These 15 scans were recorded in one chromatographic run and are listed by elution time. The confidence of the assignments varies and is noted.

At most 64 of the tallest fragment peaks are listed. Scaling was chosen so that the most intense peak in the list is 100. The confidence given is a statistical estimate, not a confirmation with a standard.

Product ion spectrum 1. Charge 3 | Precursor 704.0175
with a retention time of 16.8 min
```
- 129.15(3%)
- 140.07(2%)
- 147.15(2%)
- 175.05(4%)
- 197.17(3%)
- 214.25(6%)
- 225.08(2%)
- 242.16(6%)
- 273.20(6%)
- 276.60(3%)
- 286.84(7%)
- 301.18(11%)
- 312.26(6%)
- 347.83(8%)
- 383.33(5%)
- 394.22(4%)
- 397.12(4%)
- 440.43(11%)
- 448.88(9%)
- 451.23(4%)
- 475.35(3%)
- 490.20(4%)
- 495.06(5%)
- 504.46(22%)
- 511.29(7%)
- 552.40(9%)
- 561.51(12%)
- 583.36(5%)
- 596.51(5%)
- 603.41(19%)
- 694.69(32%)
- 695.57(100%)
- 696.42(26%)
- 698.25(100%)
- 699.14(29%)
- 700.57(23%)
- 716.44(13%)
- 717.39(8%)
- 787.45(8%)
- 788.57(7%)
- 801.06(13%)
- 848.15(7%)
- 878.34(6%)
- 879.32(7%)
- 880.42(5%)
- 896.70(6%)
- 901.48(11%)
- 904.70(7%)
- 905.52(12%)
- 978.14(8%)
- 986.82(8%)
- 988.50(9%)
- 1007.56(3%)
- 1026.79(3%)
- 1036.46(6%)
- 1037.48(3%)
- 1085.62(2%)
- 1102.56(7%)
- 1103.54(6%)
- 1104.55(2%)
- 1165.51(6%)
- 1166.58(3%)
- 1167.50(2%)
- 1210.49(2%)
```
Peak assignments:
147.15 y1
603.41 y5
716.44 y6
787.45 y7
394.22 y7 2+
901.48 y8
451.23 y8 2+
988.50 y9
1102.56 y10
448.88 y12 3+
848.15 y16 2+
301.18 b2
276.60 b4 2+
312.26 b5 2+
347.83 b6 2+
383.33 b7 2+
879.32 b8
440.43 b8 2+
1007.56 b9
504.46 b9 2+
561.51 b10 2+
129.15 y1-H2O
397.12 b3-H2O
273.20 a2
717.39 y6 M+1
880.42 b8 M+1
Call: HYNHAAANQNSNAISNVRK picked at isotope +1
Confidence: 0.99

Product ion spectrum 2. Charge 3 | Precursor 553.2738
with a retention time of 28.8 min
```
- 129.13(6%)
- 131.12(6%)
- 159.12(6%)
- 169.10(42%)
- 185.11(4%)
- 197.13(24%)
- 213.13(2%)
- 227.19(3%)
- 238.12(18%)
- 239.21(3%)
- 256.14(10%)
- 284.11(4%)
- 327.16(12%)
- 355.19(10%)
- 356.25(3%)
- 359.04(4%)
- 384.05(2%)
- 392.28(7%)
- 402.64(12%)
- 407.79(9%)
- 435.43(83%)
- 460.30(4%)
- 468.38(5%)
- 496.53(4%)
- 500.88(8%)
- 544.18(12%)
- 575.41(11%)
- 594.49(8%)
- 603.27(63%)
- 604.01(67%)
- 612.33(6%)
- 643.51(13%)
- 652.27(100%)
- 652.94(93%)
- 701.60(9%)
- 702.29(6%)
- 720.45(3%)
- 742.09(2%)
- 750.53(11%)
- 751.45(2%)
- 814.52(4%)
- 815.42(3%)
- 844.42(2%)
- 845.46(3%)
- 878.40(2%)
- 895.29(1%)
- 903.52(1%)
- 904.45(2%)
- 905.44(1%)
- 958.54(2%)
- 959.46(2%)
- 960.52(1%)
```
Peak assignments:
460.30 y4
814.52 y7
407.79 y7 2+
575.41 y10 2+
384.05 y10 3+
604.01 y11 2+
652.27 y12 2+
435.43 y12 3+
750.53 y14 2+
500.88 y14 3+
159.12 b2
256.14 b3
355.19 b4
844.42 b9
643.51 y12-H2O 2+
238.12 b3-H2O
131.12 a2
327.16 a4 or y8-NH3 3+
701.60 y14-H3PO4 2+ or y13 2+
356.25 b4 M+1
Call: ASPVPGPGT[Phospho]PTRTPSR
Confidence: 0.90

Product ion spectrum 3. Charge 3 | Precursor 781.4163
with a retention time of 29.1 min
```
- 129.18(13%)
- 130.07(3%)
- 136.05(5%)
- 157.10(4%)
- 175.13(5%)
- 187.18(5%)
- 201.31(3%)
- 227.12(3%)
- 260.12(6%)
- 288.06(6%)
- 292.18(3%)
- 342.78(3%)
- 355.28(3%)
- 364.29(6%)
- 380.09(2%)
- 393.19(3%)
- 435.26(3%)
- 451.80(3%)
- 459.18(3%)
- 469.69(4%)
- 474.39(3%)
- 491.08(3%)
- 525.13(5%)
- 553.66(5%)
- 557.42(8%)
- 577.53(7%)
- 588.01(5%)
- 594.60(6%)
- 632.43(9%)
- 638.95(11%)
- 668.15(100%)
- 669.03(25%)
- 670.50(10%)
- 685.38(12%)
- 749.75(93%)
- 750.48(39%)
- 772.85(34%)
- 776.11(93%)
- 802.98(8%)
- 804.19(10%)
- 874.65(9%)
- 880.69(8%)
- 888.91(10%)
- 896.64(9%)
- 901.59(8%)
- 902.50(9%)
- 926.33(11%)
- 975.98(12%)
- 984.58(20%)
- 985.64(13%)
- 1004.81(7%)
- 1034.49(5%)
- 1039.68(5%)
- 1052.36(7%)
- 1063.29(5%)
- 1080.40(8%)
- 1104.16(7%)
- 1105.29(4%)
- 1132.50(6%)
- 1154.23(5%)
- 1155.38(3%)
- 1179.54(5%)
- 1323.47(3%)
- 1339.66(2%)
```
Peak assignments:
175.13 y1
288.06 y2
201.31 y3 2+
557.42 y4
670.50 y5
364.29 y6 2+
804.19 y15 2+
459.18 b5
750.48 b14 2+
685.38 b20 3+
Call: ALC[Carbamidomethyl]GGDC[Carbamidomethyl]ATVLREPGGGLRLLR picked at isotope +1
Confidence: 0.90

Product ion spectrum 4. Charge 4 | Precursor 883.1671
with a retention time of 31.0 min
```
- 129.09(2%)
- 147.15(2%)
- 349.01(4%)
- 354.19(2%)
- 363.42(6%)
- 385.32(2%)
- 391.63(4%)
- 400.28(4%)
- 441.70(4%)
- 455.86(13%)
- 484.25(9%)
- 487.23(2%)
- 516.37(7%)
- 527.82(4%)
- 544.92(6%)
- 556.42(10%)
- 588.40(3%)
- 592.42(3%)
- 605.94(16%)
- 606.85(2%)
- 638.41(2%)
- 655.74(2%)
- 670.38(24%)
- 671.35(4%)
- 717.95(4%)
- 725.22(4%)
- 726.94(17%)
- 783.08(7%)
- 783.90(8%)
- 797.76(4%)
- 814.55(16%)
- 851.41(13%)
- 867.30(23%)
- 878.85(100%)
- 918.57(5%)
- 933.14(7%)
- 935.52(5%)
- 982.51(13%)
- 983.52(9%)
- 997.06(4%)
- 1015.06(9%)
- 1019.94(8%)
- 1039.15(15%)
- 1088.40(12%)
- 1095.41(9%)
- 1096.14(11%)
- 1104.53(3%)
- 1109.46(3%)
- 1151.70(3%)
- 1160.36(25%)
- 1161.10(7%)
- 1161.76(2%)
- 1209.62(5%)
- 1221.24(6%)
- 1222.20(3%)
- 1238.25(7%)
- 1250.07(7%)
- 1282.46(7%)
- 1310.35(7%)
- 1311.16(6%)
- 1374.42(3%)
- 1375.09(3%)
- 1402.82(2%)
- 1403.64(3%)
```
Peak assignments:
147.15 y1
385.32 y3
516.37 y10 2+
1088.40 y11
544.92 y11 2+
982.51 y18 2+
1039.15 y19 2+
1095.41 y20 2+
1160.36 y21 2+
1209.62 y22 2+
1238.25 y23 2+
1310.35 y25 2+
1374.42 y26 2+
1402.82 y27 2+
1015.06 y29 3+
487.23 b4
588.40 b5
455.86 b8 2+
484.25 b9 2+
527.82 b10 2+
556.42 b11 2+
605.94 b12 2+
670.38 b13 2+
726.94 b14 2+
1221.24 b22 2+
814.55 b22 3+
129.09 y1-H2O
Call: SRNETHGQGSGVEILENRPYTDGPGGSGQYTHK picked at isotope +1
Confidence: 0.80
Close rivals: SRNETHGQGSGVEILEN[Deamidated]RPYTDGPGGSGQYTHK (0.05)

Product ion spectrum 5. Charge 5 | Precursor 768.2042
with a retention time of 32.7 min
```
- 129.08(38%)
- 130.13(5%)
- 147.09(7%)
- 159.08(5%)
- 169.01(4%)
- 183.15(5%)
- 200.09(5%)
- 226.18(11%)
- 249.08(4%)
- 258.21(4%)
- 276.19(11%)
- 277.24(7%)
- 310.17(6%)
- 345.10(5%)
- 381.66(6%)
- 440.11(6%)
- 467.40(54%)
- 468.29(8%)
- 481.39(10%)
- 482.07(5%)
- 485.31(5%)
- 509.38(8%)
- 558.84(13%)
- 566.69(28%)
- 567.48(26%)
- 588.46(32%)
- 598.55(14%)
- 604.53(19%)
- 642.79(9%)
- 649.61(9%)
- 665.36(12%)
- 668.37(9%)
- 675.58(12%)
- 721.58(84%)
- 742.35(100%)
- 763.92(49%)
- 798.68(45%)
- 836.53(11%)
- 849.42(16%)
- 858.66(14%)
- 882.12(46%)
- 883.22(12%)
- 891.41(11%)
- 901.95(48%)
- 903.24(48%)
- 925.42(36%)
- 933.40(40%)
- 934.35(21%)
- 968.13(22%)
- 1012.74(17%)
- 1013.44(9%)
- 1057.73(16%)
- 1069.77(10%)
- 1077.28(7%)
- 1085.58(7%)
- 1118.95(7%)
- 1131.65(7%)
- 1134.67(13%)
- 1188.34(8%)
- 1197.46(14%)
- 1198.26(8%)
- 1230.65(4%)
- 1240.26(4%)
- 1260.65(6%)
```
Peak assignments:
147.09 y1
276.19 y2
836.53 y8
933.40 y9
467.40 y9 2+
721.58 y14 2+
642.79 y18 3+
1069.77 y20 2+
226.18 b2
665.36 b7
381.66 b8 2+
849.42 b16 2+
1012.74 b19 2+
1197.46 b22 2+
798.68 b22 3+
901.95 b25 3+
925.42 b26 3+
968.13 b27 3+
129.08 y1-H2O
258.21 y2-H2O
1131.65 b21-H2O 2+
1188.34 b22-H2O 2+
763.92 prec-H2O 5+
934.35 y9 M+1
Call: KPPAAEAPPLEEKKPIPDDQKLPPDAKPSASEGEEK picked at isotope +3
Confidence: 0.90

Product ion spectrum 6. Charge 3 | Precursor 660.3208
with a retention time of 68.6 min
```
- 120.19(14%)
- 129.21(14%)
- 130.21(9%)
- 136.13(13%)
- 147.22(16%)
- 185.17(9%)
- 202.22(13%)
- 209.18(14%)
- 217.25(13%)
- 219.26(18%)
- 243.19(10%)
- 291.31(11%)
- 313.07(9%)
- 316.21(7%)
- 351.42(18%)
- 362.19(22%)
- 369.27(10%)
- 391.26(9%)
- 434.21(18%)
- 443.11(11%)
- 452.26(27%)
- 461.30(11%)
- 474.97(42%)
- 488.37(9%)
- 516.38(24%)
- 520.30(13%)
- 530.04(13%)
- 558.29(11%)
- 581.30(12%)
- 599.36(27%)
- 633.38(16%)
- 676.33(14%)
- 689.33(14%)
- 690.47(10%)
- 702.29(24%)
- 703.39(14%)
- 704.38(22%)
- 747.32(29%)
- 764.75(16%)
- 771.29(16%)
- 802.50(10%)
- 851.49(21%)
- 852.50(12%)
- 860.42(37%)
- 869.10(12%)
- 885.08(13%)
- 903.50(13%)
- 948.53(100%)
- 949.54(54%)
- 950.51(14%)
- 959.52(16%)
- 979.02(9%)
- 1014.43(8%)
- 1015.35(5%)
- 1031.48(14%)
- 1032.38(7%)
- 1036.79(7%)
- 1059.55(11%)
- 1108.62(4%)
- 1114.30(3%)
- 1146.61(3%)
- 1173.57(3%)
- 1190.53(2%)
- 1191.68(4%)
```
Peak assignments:
147.22 y1
391.26 y3
520.30 y4
633.38 y5
704.38 y6
851.49 y7
948.53 y8
474.97 y8 2+
1190.53 y10
209.18 b2
599.36 b6
702.29 b7
903.50 b9
1031.48 b10
516.38 b10 2+
860.42 b16 2+
243.19 y2-NH3
1059.55 y9-NH3
1173.57 y10-NH3
434.21 b5-H2O
581.30 b6-H2O
771.29 b8-H2O
452.26 b5 or b9 2+
120.19 imm. F
703.39 b7 M+1
852.50 y7 M+1
949.54 y8 M+1
1032.38 b10 M+1
Call: HAAATFCSNQPFALEMIK
Confidence: 0.99

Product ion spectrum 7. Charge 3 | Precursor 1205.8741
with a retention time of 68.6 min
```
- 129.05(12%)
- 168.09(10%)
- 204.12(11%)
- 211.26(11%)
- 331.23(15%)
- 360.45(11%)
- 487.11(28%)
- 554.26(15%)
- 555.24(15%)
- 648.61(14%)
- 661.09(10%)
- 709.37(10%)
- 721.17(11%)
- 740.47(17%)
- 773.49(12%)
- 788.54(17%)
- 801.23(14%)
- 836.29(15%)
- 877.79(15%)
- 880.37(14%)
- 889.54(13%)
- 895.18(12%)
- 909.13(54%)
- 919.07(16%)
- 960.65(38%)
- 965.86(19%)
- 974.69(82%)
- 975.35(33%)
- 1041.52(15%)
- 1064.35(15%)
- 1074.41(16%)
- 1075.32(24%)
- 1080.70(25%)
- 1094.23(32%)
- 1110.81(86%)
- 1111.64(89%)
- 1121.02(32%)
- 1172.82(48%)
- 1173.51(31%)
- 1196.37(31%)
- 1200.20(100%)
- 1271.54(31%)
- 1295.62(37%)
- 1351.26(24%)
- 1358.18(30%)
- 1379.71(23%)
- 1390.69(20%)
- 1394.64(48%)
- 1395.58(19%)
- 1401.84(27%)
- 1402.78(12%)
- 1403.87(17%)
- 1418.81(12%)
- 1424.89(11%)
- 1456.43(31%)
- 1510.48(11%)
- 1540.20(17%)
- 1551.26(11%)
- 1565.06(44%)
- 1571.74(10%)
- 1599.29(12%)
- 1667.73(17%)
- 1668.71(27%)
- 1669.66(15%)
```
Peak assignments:
1173.51 y10
1667.73 y15
1110.81 y20 2+
1565.06 y29 2+
331.23 b3
487.11 b5
836.29 b8
1295.62 b13
648.61 b13 2+
1394.64 b14
909.13 b18 2+
974.69 b19 2+
1080.70 b21 2+
1172.82 b23 2+
129.05 y1-H2O
880.37 y8-NH3
1395.58 b14 M+1
Call: KSDGVFSDTSSAIVPSTHMPDANPEFSSGEMQMK picked at isotope +1
Confidence: 0.60
Close rivals: KSDGVFSDTSSAIVPSTHMPDANPEFSSGEMQ[Deamidated]MK (0.20)

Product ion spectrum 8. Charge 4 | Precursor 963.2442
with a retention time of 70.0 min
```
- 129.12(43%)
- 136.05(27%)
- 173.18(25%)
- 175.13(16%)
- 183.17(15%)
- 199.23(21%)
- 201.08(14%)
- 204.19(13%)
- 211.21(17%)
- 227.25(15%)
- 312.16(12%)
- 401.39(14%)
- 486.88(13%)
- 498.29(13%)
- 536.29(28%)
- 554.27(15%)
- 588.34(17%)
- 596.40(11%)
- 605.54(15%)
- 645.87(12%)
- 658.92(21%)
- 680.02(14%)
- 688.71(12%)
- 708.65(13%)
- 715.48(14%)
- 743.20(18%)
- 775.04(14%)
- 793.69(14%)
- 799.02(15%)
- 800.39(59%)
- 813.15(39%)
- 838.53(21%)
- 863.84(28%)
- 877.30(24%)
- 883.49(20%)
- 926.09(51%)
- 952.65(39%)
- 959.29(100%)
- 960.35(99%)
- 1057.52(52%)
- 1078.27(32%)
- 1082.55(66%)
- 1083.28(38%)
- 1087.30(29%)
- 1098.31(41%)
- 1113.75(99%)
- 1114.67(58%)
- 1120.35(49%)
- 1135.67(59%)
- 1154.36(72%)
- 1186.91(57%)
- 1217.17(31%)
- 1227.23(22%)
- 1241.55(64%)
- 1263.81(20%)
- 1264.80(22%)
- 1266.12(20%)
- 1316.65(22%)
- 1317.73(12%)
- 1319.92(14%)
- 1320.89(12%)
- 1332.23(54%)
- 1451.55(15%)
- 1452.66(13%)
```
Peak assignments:
175.13 y1
401.39 y3
201.08 y3 2+
1098.31 y9
1113.75 y19 2+
1263.81 y21 2+
1082.55 y28 3+
1120.35 y29 3+
1186.91 y31 3+
605.54 b5
498.29 y4-H2O
588.34 b5-NH3
1316.65 b23-H2O 2+
136.05 imm. Y
Call: KYVTLSSNGFLLYHPSINDYIHSTHGKEMDLLR picked at isotope +1
Confidence: 0.55

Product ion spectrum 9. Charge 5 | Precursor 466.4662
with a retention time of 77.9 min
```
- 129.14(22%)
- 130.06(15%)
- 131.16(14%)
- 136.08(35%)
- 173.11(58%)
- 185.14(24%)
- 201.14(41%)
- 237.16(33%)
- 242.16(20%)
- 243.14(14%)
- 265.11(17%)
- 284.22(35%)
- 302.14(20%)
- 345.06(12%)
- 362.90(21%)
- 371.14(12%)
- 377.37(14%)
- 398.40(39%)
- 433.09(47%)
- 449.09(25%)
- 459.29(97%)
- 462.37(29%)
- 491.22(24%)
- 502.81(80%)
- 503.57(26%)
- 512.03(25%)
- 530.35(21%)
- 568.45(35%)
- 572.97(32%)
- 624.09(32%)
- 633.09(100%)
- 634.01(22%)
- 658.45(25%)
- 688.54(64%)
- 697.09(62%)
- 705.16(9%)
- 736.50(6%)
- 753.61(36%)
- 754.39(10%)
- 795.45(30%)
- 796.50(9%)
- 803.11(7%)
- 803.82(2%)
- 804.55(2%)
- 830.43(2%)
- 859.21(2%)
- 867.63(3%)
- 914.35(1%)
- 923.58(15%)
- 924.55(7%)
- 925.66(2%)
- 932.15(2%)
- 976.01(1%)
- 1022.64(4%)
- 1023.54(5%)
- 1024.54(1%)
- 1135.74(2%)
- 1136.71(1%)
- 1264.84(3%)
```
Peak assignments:
530.35 y4
658.45 y5
795.45 y6
398.40 y6 2+
923.58 y7
462.37 y7 2+
1022.64 y8
512.03 y8 2+
1135.74 y9
568.45 y9 2+
1264.84 y10
633.09 y10 2+
697.09 y11 2+
753.61 y12 2+
502.81 y12 3+
803.11 y13 2+
867.63 y14 2+
201.14 b2
302.14 b3
284.22 b3-H2O
173.11 a2
136.08 imm. Y
796.50 y6 M+1
924.55 y7 M+1
1136.71 y9 M+1
Call: SLTYEEVLQELVKHKELLR picked at isotope +1
Confidence: 0.99

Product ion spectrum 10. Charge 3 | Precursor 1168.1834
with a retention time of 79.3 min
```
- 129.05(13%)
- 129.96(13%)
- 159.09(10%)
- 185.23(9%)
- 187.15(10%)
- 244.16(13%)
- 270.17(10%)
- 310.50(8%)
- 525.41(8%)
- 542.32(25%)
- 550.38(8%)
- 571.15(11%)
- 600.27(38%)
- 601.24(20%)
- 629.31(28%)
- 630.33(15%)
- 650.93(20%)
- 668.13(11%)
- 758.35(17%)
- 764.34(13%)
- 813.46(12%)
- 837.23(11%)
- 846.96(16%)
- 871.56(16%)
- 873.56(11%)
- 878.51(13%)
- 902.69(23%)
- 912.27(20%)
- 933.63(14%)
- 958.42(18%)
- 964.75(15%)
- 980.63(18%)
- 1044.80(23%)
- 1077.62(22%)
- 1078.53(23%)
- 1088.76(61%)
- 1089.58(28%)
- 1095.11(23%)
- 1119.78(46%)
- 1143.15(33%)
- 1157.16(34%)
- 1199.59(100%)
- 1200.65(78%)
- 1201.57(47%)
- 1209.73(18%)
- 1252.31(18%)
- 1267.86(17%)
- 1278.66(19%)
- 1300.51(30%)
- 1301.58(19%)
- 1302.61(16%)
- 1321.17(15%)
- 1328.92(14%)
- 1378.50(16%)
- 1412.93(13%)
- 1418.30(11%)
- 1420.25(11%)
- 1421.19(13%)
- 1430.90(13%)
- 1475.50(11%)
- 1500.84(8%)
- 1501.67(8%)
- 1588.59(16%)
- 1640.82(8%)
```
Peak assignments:
542.32 y5
629.31 y6
758.35 y7
871.56 y8
958.42 y9
1199.59 y12
600.27 y12 2+
1300.51 y13
650.93 y13 2+
1420.25 y26 2+
1588.59 b14
980.63 b17 2+
159.09 imm. W
630.33 y6 M+1
1200.65 y12 M+1
1301.58 y13 M+1
Call: SFADENN[Deamidated]VFHDPVDGWQNETPSGSLESPAQAR
Confidence: 0.50
Close rivals: SFADEN[Deamidated]NVFHDPVDGWQNETPSGSLESPAQAR (0.25); SFADENNVFHDPVDGWQN[Deamidated]ETPSGSLESPAQAR (0.05)

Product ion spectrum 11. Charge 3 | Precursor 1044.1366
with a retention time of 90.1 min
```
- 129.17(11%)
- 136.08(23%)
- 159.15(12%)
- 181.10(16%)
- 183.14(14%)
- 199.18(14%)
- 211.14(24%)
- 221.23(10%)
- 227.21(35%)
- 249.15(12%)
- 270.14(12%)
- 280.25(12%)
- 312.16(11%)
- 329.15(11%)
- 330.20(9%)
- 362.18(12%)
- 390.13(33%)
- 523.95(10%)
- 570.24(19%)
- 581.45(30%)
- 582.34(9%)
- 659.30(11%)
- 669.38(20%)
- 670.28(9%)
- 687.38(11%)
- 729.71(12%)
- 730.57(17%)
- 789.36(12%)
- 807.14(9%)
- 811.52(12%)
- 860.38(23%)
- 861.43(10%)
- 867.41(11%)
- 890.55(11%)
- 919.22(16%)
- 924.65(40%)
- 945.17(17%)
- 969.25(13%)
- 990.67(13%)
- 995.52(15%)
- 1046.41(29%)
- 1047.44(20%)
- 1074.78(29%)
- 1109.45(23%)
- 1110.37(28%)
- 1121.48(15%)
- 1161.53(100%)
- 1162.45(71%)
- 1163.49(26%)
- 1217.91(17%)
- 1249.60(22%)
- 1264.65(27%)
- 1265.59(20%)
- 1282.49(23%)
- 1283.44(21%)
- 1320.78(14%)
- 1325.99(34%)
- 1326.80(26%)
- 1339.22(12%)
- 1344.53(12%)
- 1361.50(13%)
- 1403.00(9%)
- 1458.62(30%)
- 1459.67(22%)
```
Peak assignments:
1161.53 y11
581.45 y11 2+
1361.50 y13
1458.62 y14
729.71 y14 2+
811.52 y15 2+
924.65 y17 2+
1110.37 y21 2+
329.15 b3
1282.49 b12
1046.41 y10-H2O
183.14 b2-H2O
312.16 b3-NH3
659.30 b6-H2O
136.08 imm. Y
159.15 imm. W
1047.44 y10-H2O M+1
1162.45 y11 M+1
1283.44 b12 M+1
1459.67 y14 M+1
Call: EAQFNSFSGNSLPEYPTVPSYSSSGGHWP picked at isotope +1
Confidence: 0.90

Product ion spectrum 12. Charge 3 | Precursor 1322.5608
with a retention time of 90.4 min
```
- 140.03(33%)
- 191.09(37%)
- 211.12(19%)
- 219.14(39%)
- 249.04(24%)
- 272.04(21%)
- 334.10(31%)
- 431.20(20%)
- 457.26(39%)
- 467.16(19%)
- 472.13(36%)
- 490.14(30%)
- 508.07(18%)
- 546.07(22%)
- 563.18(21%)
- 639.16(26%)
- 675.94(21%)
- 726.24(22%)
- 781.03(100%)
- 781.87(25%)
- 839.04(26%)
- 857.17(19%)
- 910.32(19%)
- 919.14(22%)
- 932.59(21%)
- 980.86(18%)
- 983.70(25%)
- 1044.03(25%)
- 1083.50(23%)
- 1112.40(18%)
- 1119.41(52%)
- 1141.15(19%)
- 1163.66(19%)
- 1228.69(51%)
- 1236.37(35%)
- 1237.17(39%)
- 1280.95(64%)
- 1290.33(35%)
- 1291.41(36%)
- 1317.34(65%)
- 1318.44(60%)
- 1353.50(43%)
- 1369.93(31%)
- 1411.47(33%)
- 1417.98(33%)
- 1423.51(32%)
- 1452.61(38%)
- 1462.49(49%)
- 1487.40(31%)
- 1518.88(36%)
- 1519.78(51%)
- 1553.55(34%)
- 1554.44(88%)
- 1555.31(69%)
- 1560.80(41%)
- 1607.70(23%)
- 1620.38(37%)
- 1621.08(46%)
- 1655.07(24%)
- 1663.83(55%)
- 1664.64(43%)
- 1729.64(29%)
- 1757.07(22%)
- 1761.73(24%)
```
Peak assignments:
457.26 y4
932.59 y9
467.16 y9 2+
675.94 y13 2+
1560.80 y15
781.03 y15 2+
919.14 y17 2+
983.70 y18 2+
1083.50 y20 2+
1119.41 y21 2+
1236.37 y23 2+
1353.50 y25 2+
1417.98 y26 2+
1518.88 y28 2+
1554.44 y29 2+
219.14 b2
334.10 b3
211.12 b4 2+
508.07 b5
639.16 b6
726.24 b7
857.17 b8
490.14 b5-H2O
910.32 b9-H2O
1112.40 b11-H2O
191.09 a2
Call: SMDSSMSMADSEAYFSAAEEFEPISSDEGPGTYPGRK picked at isotope +2
Confidence: 0.99

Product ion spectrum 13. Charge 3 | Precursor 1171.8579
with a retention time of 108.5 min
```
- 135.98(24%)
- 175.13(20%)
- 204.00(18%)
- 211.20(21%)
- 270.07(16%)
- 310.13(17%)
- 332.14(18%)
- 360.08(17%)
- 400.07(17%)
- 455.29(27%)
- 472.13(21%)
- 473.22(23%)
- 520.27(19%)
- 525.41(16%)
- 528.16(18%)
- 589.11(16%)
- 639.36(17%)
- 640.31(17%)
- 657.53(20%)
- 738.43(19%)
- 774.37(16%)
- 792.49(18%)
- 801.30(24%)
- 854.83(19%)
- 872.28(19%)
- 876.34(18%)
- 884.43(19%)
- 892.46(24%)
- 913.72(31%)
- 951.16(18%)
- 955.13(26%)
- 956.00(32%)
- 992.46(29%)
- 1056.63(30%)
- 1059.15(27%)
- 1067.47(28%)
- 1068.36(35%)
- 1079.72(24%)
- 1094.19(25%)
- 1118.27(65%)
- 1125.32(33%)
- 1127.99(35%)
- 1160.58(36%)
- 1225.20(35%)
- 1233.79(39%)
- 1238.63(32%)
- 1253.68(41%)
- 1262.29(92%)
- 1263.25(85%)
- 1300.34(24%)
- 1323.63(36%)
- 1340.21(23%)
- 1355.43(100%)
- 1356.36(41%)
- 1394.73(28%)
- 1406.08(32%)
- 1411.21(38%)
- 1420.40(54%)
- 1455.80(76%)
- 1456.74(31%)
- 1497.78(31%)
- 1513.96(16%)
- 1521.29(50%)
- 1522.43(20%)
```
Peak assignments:
310.13 y2
525.41 y4
876.34 y7
520.27 y8 2+
955.13 y15 2+
1233.79 y20 2+
1262.29 y21 2+
1355.43 y22 2+
175.13 b2
360.08 b4
473.22 b5
1160.58 b11
884.43 b16 2+
455.29 b5-H2O
204.00 a3
332.14 a4
135.98 imm. Y
Call: SSGQLMAEWGLDDVDYLFSEDDYHTLTNYK picked at isotope +1
Confidence: 0.85

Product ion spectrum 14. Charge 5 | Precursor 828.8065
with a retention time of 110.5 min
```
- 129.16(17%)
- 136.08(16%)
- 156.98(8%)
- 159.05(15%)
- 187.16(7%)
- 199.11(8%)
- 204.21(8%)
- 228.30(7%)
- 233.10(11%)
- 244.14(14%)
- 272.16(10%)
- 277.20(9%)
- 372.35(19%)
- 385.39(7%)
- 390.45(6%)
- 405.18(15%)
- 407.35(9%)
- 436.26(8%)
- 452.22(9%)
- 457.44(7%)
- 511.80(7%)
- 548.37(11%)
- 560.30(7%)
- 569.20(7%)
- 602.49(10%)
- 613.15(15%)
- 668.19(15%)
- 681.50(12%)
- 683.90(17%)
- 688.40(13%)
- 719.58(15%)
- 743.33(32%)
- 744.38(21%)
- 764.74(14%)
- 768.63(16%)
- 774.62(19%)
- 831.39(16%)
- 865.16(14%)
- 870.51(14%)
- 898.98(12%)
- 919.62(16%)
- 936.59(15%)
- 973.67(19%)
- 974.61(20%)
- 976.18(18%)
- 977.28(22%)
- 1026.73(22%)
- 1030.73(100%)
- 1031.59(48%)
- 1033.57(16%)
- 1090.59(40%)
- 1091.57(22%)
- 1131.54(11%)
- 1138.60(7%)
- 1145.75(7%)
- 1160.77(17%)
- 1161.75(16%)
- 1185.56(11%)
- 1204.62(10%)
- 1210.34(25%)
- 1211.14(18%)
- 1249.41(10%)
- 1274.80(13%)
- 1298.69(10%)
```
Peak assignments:
204.21 y2
452.22 y4
668.19 y6
831.39 y7
1033.57 y9
1090.59 y10
602.49 y11 2+
436.26 b4
548.37 b11 2+
613.15 b12 2+
764.74 b14 2+
973.67 b18 2+
1030.73 b19 2+
1160.77 b21 2+
1210.34 b22 2+
898.98 b24 3+
129.16 y1-H2O
187.16 y2-NH3
1185.56 y11-H2O
1298.69 y12-H2O
136.08 imm. Y
1091.57 y10 M+1
Call: KGHITGLTGVMEFREDSSNPYVQFEILGTTYSETFGK picked at isotope +1
Confidence: 0.55
Close rivals: KGHITGLTGVMEFREDSSN[Deamidated]PYVQFEILGTTYSETFGK (0.15); KGHITGLTGVMEFREDSSNPYVQ[Deamidated]FEILGTTYSETFGK (0.10)

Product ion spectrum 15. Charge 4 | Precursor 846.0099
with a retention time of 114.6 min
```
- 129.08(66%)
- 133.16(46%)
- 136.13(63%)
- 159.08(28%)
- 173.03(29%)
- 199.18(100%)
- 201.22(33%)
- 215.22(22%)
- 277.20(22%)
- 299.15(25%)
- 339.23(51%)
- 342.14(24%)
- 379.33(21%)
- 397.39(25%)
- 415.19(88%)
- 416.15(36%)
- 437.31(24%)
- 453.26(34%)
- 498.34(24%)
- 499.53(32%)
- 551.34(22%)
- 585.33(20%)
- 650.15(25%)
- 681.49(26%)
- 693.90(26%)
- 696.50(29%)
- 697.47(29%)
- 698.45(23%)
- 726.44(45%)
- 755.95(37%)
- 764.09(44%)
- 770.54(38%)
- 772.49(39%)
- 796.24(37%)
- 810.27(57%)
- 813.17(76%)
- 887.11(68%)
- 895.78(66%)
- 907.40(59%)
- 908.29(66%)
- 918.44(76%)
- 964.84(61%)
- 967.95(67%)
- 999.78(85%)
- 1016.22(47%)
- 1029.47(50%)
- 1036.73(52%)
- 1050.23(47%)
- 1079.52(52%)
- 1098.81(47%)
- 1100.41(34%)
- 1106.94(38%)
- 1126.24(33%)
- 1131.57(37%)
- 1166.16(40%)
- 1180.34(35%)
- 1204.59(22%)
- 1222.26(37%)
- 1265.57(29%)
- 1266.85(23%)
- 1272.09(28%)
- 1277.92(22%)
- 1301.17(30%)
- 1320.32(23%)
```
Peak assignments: none
Call: none found

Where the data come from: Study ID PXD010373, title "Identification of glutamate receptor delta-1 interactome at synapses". Sample organism: Mus musculus. Sample details: strain: Swiss; material: brain synaptic membrane fraction; time: postnatal day 15; extract: immunoprecipitation, on-bead tryptic digest. enzyme=trypsin. Tandem mass spectra were obtained on Orbitrap Fusion Lumos by means of HCD fragmentation. Fragment m/z values are accurate only to about 0.5.